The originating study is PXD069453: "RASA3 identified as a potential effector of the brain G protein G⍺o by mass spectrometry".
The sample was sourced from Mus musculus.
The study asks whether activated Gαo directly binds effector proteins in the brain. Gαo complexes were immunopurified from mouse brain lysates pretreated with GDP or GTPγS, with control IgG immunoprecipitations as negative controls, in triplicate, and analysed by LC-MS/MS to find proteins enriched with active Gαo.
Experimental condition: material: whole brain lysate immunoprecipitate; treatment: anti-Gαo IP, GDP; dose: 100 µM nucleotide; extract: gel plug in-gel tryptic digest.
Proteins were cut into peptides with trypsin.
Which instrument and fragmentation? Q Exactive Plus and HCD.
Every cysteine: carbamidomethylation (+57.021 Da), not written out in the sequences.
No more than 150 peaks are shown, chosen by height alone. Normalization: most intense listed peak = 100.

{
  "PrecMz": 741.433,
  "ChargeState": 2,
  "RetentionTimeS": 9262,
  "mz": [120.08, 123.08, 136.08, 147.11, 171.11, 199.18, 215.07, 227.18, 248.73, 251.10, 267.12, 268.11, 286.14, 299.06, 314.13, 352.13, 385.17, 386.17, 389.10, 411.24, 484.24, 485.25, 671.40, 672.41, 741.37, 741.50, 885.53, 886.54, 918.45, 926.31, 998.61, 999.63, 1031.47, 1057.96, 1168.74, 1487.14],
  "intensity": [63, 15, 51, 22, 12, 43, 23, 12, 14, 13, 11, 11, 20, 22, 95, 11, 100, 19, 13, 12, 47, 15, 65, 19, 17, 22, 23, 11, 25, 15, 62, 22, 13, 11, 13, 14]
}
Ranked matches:
1) (+42.01)-DGVAVITLPLGGSIK [85%]
Modified residues: acetylation on the N-terminus; Elemental formula: C67H116N16O21; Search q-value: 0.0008; From protein: DmX-like protein 2 (Dmxl2, Q8BPN8); Location: 1210-1224; Taxon: Mus musculus
Peak assignments: {"147.11": "y(1)", "171.11": "internal VA", "215.07": "b(2)", "286.14": "a(3)", "314.13": "b(3)", "385.17": "b(4)", "386.17": "b(4) isotope", "484.24": "b(5)", "671.40": "y(7)", "672.41": "y(7) isotope", "885.53": "y(9)", "886.54": "y(9) isotope", "998.61": "y(10)", "999.63": "y(10) isotope", "1168.74": "y(12)"}